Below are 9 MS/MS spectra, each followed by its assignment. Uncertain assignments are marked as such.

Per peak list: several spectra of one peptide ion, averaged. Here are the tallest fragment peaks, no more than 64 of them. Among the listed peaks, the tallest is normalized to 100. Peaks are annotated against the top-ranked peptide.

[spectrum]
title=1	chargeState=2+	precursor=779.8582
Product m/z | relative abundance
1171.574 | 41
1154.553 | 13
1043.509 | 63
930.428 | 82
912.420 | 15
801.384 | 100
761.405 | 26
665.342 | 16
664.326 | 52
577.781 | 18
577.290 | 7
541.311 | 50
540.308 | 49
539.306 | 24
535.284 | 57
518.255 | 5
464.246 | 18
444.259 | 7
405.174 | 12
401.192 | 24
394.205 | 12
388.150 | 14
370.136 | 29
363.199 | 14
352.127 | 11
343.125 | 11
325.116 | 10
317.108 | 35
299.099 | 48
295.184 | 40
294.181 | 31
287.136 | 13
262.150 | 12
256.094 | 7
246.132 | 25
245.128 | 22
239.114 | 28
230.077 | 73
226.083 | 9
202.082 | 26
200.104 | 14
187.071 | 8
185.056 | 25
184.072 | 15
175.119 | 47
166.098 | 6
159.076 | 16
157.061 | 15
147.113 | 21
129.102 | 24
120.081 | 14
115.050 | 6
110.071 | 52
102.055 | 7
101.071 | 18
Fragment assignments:
175.119 y1+ +R
262.150 y2+ +S
363.199 y3+ +T
464.246 y4+ +T
535.284 y5+ +A
664.326 y6+ +E
801.384 y7+ +H
401.192 y7++
930.428 y8+ +E
1043.509 y9+ +L
1171.574 y10+ +Q
230.077 b2+ +NN[+0.9840]
317.108 b3+ +S
388.150 b4+ +A
245.128 y2-NH3+
518.255 y5-NH3+
912.420 y8-H2O+
1154.553 y10-NH3+
577.781 y10-NH3++
299.099 b3-H2O+
370.136 b4-H2O+
202.082 a2+
159.076 int SA
200.104 int AQ
287.136 int SAQ
101.071 immonium Q
102.055 immonium E
110.071 immonium H
Peptide: NN[+0.9840]SAQLEHEATTSR
Match probability: 60%
Not ruled out: N[+0.9840]NSAQLEHEATTSR (prob. 35%)
Organism: Escherichia coli

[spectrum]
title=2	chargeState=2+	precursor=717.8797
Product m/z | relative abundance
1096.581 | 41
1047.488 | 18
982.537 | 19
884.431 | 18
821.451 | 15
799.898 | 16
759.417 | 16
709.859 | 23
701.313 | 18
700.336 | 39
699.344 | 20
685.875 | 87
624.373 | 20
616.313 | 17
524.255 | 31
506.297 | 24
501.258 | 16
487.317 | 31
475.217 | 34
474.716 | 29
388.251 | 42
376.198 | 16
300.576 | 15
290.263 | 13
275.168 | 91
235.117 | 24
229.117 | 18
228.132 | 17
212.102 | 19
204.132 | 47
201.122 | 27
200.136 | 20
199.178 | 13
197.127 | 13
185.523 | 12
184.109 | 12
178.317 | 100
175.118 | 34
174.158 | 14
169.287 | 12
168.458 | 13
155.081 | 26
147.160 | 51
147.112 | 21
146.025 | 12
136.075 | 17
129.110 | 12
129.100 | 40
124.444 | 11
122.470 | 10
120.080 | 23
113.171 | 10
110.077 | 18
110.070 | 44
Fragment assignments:
147.112 y1+ +K
204.132 y2+ +G
275.168 y3+ +A
388.251 y4+ +I
487.317 y5+ +V
624.373 y6+ +H
155.081 b2+ +PG
212.102 b3+ +G
474.716 b10++
1047.488 b11+ +V
524.255 b11++
616.313 b13++ +IA
129.100 y1-H2O+
884.431 b10-CH4SO+
1096.581 b12-CH4SO+
184.109 a3+
685.875 precursor-CH4SO++
110.070 immonium H
475.217 b10++ M+1
Peptide: PGGQGGPLM[+15.9949]HVIAGK
Match probability: 99%
Mods: oxidation on M9; Molecular formula: C62H103N19O18S; Bonds covered: 8 of 14; Organism: Escherichia coli

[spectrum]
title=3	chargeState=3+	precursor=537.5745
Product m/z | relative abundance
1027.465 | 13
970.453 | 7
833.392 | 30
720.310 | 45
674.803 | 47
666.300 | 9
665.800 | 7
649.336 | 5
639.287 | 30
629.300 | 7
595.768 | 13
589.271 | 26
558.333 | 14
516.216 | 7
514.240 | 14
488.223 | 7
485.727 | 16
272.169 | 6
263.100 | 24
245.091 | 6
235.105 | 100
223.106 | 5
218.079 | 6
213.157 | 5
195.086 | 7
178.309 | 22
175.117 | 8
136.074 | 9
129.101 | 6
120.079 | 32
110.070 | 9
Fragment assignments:
175.117 y1+ +R
272.169 y2+ +P
589.271 y5+ +GEM
720.310 y6+ +M
833.392 y7+ +L
970.453 y8+ +H
485.727 y8++
1027.465 y9+ +G
514.240 y9++
595.768 y10++ +Y
639.287 y11++ +S
674.803 y12++ +A
263.100 b2+ +N[+0.9840]F
665.800 y12-H2O++
245.091 b2-H2O+
235.105 a2+
195.086 int GH
110.070 immonium H
120.079 immonium F
136.074 immonium Y
666.300 y12-H2O++ M+1
Peptide: N[+0.9840]FASYGHLMGEMPR
Match probability: 99%
Mods: deamidation on N1; Molecular formula: C70H103N19O21S2; Bonds covered: 10 of 13; Organism: Escherichia coli

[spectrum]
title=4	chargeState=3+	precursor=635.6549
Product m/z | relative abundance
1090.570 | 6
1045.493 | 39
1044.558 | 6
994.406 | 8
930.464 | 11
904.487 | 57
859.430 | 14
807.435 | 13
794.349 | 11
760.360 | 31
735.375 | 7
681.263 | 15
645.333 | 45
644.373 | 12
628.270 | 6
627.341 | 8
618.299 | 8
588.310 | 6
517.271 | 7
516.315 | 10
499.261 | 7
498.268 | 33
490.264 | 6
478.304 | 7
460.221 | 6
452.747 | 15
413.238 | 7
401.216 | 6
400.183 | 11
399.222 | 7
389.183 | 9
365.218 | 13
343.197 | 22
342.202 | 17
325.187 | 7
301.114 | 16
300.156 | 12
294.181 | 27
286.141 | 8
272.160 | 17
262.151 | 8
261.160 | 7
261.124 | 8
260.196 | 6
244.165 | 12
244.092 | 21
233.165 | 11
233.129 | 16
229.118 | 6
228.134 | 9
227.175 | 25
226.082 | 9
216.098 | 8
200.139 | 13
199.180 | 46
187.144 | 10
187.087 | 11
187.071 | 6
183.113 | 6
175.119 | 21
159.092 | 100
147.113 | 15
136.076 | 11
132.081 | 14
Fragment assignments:
147.113 y1+ +K
260.196 y2+ +L
516.315 y5+ +ANA
644.373 y6+ +Q
807.435 y7+ +Y
904.487 y8+ +P
452.747 y8++
1090.570 y9+ +W
244.092 b2+ +NE
301.114 b3+ +G
400.183 b4+ +V
627.341 y6-NH3+
226.082 b2-H2O+
216.098 a2+
286.141 int EGV
389.183 int PYQ
460.221 int PYQA
136.076 immonium Y
159.092 immonium W
Peptide: NEGVVASSAWPYQANALK
Match probability: 99%
Mods: none; Molecular formula: C85H129N23O27; Bonds covered: 10 of 17; Organism: Escherichia coli

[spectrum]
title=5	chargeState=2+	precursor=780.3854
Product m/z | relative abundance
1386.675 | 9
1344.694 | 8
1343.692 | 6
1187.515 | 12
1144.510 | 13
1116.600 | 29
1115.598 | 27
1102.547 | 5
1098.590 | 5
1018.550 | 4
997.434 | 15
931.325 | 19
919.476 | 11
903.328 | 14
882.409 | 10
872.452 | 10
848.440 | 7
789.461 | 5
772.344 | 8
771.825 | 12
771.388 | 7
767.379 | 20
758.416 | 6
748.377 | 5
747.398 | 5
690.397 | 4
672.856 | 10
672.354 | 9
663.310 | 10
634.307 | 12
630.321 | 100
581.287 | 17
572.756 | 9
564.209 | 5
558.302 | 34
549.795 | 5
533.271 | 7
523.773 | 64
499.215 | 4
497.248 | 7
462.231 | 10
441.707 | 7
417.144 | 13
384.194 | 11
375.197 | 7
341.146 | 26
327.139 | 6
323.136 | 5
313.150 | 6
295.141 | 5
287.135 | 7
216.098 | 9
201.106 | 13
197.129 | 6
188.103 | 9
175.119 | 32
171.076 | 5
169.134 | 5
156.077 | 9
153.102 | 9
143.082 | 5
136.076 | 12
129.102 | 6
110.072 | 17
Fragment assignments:
156.077 y1+ +H
327.139 y3+ +NG
497.248 y5+ +AV
634.307 y6+ +H
747.398 y7+ +L
848.440 y8+ +T
919.476 y9+ +A
1018.550 y10+ +V
1115.598 y11+ +P
558.302 y11++
1343.692 y13+ +PM
672.354 y13++
549.795 y11-NH3++
1386.675 b14-H2O+
771.388 precursor-H2O++
110.072 immonium H
672.856 y13++ M+1
1116.600 y11+ M+1
1344.694 y13+ M+1
Peptide: N[+0.9840]TPMPVATLHAVNGH
Match probability: 99%
Mods: deamidation on N1; Molecular formula: C67H106N20O21S; Bonds covered: 10 of 14; Organism: Escherichia coli

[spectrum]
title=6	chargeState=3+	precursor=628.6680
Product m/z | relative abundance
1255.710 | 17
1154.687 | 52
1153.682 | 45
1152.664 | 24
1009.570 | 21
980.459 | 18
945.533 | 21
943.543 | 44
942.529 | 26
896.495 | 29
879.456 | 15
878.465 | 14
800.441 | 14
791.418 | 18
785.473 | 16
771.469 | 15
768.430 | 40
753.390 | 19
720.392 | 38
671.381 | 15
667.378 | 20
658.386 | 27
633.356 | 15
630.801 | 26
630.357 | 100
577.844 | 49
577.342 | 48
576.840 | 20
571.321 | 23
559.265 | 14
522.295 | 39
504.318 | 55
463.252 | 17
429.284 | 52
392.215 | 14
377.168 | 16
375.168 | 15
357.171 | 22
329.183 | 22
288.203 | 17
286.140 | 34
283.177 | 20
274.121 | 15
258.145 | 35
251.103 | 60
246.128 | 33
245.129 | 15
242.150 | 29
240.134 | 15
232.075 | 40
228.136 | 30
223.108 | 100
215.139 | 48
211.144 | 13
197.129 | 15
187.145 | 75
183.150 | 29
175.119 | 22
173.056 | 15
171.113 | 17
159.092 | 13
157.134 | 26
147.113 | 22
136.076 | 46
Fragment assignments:
147.113 y1+ +K
429.284 y4+ +PGK
215.139 y4++
785.473 y7+ +LN[+0.9840]Q
943.543 y9+ +SA
1153.682 y11+ +PI
577.342 y11++
571.321 y16+++
173.056 b2+ +N[+0.9840]G
286.140 b3+ +L
357.171 b4+ +A
768.430 y7-NH3+
463.252 y9-H2O++
791.418 y15-NH3++
258.145 a3+
329.183 a4+
242.150 int GLA
283.177 int PGK
375.168 int C[+57.0215]IT
577.844 y11++ M+1
1154.687 y11+ M+1
Peptide: N[+0.9840]GLAC[+57.0215]ITPISALN[+0.9840]QPGKK
Match probability: 90%
Mods: deamidation on N1, carbamidomethylation on C5 and deamidation on N13; Molecular formula: C81H138N22O27S; Bonds covered: 8 of 17; Organism: Escherichia coli

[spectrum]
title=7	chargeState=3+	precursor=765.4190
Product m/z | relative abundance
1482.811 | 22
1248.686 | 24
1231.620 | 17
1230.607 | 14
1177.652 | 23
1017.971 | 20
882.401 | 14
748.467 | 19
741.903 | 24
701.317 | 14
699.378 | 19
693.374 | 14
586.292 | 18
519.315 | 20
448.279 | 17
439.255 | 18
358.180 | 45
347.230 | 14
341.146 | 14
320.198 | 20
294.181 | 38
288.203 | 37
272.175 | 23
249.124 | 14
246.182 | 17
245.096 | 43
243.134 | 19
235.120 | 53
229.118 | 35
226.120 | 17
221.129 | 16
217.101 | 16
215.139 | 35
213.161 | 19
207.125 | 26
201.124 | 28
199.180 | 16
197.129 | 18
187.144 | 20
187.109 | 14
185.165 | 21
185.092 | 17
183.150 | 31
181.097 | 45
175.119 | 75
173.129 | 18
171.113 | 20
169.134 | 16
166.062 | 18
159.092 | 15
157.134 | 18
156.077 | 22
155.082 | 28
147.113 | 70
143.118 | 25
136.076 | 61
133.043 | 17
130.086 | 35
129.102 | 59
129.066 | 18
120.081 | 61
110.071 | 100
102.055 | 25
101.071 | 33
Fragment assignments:
147.113 y1+ +K
246.182 y2+ +V
347.230 y3+ +T
448.279 y4+ +T
519.315 y5+ +A
1177.652 y12+
1248.686 y13+ +A
693.374 y14++ +H
1482.811 y15+ +P
741.903 y15++
245.096 b2+ +M[+15.9949]P
358.180 b3+ +L
586.292 b5+ +VE
699.378 b6+ +I
129.102 y1-H2O+
130.086 y1-NH3+
181.097 b2-CH4SO+
294.181 b3-CH4SO+
748.467 b7-CH4SO+
217.101 a2+
439.255 int PLVE
101.071 immonium Q
102.055 immonium E
110.071 immonium H
Peptide: M[+15.9949]PLVEIIPHAGTSAQTIATTVK
Match probability: 99%
Mods: oxidation on M1; Molecular formula: C101H172N26O32S; Bonds covered: 13 of 21; Organism: Escherichia coli

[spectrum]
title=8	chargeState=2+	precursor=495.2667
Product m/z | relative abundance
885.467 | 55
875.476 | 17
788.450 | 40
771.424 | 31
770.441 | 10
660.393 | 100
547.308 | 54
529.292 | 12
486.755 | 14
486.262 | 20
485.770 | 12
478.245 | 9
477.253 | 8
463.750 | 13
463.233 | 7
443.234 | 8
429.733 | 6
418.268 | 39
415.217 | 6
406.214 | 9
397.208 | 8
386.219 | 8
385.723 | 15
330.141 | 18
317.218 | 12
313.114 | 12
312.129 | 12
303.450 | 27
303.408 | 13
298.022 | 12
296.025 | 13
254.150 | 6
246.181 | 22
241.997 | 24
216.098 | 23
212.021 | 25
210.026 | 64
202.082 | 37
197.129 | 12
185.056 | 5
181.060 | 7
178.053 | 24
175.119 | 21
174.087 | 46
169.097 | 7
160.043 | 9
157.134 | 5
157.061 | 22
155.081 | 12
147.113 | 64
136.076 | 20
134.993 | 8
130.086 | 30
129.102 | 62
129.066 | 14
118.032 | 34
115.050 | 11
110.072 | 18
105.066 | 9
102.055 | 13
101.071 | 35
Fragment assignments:
147.113 y1+ +K
246.181 y2+ +V
317.218 y3+ +A
418.268 y4+ +T
547.308 y5+ +E
660.393 y6+ +L
788.450 y7+ +Q
875.476 y8+ +S
202.082 b2+ +NS
330.141 b3+ +Q
129.102 y1-H2O+
130.086 y1-NH3+
770.441 y7-H2O+
771.424 y7-NH3+
385.723 y7-H2O++
386.219 y7-NH3++
429.733 y8-NH3++
185.056 b2-NH3+
312.129 b3-H2O+
313.114 b3-NH3+
174.087 a2+
486.262 precursor-H2O++
486.755 precursor-NH3++
216.098 int SQ
415.217 int LETA
101.071 immonium Q
102.055 immonium E
Peptide: NSQLETAVK
Match probability: 99%
Mods: none; Molecular formula: C41H72N12O16; Bonds covered: 8 of 8

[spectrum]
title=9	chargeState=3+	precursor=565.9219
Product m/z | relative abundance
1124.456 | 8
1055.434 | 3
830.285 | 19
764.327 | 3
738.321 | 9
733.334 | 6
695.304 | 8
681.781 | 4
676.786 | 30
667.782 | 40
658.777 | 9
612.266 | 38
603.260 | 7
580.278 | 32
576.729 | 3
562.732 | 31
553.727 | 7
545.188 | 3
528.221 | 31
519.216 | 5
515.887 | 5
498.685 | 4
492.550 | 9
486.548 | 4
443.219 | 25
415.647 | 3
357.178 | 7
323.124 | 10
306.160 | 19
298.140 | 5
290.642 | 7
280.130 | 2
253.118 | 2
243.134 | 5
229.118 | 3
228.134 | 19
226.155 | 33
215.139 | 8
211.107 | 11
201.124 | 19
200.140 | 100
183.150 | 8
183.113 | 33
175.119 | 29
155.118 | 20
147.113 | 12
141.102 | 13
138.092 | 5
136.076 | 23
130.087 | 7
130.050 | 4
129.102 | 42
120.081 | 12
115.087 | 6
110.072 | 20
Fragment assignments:
175.119 y1+ +R
306.160 y2+ +M
443.219 y3+ +H
580.278 y4+ +H
290.642 y4++
695.304 y5+ +D
228.134 b2+ +NL
357.178 b3+ +E
211.107 b2-NH3+
200.140 a2+
110.072 immonium H
Peptide: NLEVC[+57.0215]PKC[+57.0215]DHHMR
Match probability: 99%
Mods: carbamidomethylation on C5 and carbamidomethylation on C8; Molecular formula: C68H110N24O21S3; Bonds covered: 7 of 12; Organism: Escherichia coli

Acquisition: The material is from Escherichia coli. Acquired with HCD fragmentation.